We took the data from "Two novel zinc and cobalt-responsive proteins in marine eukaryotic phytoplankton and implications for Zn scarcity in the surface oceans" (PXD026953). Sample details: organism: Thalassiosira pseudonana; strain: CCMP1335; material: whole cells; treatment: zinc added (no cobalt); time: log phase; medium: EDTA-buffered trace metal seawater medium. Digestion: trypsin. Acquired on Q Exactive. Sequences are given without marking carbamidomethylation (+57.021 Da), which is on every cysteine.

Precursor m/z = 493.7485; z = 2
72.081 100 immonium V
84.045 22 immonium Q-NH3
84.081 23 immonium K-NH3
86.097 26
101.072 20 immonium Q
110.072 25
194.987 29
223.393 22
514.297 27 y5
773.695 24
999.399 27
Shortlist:
1) DGTQAPGVNK 0.60
Precursor neutral mass: 985.482 Da